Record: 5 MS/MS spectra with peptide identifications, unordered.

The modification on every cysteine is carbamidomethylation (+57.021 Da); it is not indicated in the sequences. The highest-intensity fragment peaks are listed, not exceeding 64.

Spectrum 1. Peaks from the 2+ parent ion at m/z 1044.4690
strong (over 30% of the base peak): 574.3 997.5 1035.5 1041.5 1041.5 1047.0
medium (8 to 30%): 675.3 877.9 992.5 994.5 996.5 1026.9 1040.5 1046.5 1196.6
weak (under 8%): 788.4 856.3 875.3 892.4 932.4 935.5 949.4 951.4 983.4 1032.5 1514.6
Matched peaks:
574.3 y6
675.3 y7
788.4 y8
935.5 y9
992.5 y10
1196.6 y12
877.9 y16^2+
951.4 y17^2+
892.4 b6
949.4 b7
1514.6 b12
875.3 b6-NH3
932.4 b7-NH3
1035.5 parent-H2O^2+
Proposed peptide: WFNESK[Succinyl]GFGFITPADGSK
Match probability: 85%

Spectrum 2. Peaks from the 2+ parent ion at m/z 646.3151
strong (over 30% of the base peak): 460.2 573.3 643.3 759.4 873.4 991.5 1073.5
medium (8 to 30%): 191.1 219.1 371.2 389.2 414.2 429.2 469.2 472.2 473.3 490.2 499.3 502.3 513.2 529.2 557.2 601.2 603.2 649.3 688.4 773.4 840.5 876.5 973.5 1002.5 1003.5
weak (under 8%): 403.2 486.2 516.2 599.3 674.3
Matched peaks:
403.2 y2
460.2 y3
573.3 y4
759.4 y5
873.4 y6
1002.5 y7
1073.5 y8
219.1 b2
516.2 b5-NH3
191.1 a2
1003.5 y7 isotope
Proposed peptide: AFAENWLGK[Succinyl]R
Match probability: 90%

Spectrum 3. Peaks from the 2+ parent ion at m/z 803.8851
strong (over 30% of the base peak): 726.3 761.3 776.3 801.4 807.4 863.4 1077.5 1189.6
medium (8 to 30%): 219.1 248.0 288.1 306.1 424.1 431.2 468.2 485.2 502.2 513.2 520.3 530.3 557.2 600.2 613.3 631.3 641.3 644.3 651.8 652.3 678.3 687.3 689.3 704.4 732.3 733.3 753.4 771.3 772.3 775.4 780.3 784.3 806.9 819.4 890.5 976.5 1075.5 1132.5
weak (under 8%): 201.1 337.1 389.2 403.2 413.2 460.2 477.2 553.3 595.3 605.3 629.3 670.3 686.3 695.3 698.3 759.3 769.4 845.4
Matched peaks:
460.2 y3
678.3 y5
863.4 y7
976.5 y8
1077.5 y9
431.2 b4
530.3 b5
631.3 b6
801.4 b8
845.4 y7-H2O
413.2 b4-H2O
613.3 b6-H2O
726.3 b7-H2O
201.1 a2
288.1 a3
502.2 a5
513.2 y4-H2O or b5-NH3
Proposed peptide: DLSDVTLGQFAGK[Succinyl]R
Match probability: 90%

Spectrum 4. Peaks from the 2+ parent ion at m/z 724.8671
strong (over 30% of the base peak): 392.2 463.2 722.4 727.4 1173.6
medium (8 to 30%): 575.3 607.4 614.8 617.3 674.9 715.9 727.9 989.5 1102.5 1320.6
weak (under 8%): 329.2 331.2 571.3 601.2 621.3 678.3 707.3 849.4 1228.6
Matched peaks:
617.3 y4
989.5 y7
1102.5 y8
1173.6 y9
1320.6 y10
575.3 b5
329.2 b3-H2O
715.9 parent-H2O^2+
Proposed peptide: KFAIDQEK[Succinyl]LEK
Match probability: 85%
Not ruled out: KFAIDQEKLEK[Succinyl] (5%)
These differ only in where the modification sits.

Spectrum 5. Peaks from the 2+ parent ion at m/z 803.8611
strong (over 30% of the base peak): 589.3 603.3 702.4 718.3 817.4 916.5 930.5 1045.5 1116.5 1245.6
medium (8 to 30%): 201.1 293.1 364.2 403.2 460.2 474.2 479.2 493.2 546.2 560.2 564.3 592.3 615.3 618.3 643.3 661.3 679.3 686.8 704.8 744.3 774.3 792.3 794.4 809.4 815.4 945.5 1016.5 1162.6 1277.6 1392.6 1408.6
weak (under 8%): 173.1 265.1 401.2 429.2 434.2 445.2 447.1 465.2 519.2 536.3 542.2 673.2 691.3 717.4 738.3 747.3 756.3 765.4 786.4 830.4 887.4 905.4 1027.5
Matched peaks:
403.2 y2
460.2 y3
589.3 y4
702.4 y5
815.4 y6
916.5 y7
1162.6 y9
1277.6 y10
1392.6 y11
747.3 y12^2+
445.2 b4
560.2 b5
691.3 b6
792.3 b7
905.4 b8
738.3 y12-H2O^2+
542.2 b5-H2O
673.2 b6-H2O
774.3 b7-H2O
887.4 b8-H2O
Proposed peptide: LTDDDMTIIEGK[Succinyl]R
Match probability: 90%

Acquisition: Enzyme used for proteolysis: trypsin. Fragment masses are of low resolution, good to about 0.5 m/z.